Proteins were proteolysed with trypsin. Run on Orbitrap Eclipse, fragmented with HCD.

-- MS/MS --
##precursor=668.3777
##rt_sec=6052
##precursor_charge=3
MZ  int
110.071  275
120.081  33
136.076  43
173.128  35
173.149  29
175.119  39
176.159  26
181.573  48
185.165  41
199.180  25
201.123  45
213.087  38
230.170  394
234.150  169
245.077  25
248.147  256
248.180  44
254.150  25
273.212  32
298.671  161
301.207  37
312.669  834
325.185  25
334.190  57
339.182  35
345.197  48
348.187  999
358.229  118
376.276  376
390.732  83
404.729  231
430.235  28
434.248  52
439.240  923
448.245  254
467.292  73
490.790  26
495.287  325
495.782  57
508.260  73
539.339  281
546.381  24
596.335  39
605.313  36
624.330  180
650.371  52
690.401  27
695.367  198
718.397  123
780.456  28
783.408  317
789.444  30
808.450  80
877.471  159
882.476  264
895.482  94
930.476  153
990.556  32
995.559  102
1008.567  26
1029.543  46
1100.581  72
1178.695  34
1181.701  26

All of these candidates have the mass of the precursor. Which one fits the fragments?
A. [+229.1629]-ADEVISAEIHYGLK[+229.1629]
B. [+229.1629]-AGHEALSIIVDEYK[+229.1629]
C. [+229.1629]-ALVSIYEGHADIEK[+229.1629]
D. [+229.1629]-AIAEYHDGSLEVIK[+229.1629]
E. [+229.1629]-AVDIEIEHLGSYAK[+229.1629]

Candidate B. In terms of matched b and y ions, the counts are 3 for A, 19 for B, 2 for C, 2 for D and 2 for E.

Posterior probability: 99%
Fragment annotation: imm. H at 110.071; imm. Y at 136.076; internal-LS-CO at 173.128; internal-LS at 201.123; intact tag at 230.170; internal-DE at 245.077; b3++ at 248.147; a1 at 273.212; b1 at 301.207; b4++ at 312.669; b5-H2O++ at 339.182; b5++ at 348.187; b2 at 358.229; y1 at 376.276; b6++ at 404.729; b7-H2O++ at 439.240; b7++ at 448.245; a3 at 467.292; b3 at 495.287; b8-H2O++ at 495.782; y2 at 539.339; a4 at 596.335; b4 at 624.330; y3-H2O at 650.371; y10++ at 690.401; b5 at 695.367; a6 at 780.456; y4 at 783.408; b6 at 808.450; b7-H2O at 877.471; y5 at 882.476; b7 at 895.482; b8-H2O at 990.556; y6 at 995.559; b8 at 1008.567